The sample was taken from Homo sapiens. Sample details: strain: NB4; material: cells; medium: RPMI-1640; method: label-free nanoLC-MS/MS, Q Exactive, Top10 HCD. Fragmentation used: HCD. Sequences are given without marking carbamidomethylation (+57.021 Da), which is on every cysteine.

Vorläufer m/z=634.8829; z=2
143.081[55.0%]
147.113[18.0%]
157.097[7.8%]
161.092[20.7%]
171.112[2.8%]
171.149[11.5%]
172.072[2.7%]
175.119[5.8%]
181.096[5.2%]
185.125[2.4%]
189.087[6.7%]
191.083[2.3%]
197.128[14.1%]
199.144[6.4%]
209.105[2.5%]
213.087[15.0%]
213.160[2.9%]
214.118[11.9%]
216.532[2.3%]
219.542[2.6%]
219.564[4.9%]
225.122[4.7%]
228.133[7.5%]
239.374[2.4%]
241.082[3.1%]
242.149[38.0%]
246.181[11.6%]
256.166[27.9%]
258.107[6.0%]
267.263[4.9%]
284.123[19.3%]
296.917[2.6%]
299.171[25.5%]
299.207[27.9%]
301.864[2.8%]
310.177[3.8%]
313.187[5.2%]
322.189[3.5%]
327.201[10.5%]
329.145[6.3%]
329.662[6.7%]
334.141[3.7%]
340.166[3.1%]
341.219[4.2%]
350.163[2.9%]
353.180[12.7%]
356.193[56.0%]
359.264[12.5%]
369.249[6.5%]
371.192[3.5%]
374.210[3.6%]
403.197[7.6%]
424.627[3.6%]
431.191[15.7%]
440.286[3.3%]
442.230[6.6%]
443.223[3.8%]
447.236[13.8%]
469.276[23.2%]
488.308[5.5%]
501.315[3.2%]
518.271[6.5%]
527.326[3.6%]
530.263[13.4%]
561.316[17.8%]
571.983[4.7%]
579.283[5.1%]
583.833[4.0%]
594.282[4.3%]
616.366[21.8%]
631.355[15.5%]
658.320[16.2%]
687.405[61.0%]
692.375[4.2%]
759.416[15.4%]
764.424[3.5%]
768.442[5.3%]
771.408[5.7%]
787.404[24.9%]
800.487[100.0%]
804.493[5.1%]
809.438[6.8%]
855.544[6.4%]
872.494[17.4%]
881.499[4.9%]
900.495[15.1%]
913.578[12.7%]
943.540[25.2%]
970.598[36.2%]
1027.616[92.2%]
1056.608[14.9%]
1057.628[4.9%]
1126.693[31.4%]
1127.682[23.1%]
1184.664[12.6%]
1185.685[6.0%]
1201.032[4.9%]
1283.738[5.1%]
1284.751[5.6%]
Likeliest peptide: [Carbamyl]-VVGGILAQEIVK (near certain, 99%)
Modifications: carbamylation on the N-terminus; Chemical formula: C57H101N15O17; Calculated mass: 1267.7500 Da; Share of listed intensity explained: 54%; Bond coverage: 11 of 11; Protein's organism: Homo sapiens; Precursor neutral mass: 1267.751 Da
Explained peaks: 143.081: b1, 147.113: y1, 157.097: VG internal, 171.112: GI internal, 213.160: IV internal, 214.118: VGG internal, 228.133: GGI internal, 242.149: b2, 246.181: y2, 258.107: QE internal, 299.171: b3, 313.187: LAQ internal, 327.201: VGGI internal, 329.145: AQE internal, 341.219: GGIL internal, 353.180: QEI-H2O internal, 356.193: b4, 359.264: y3, 371.192: QEI internal, 442.230: LAQE internal, 469.276: b5, 488.308: y4, 616.366: y5, 687.405: y6, 764.424: b8-NH3, 800.487: y7, 913.578: y8, 970.598: y9, 1027.616: y10, 1126.693: y11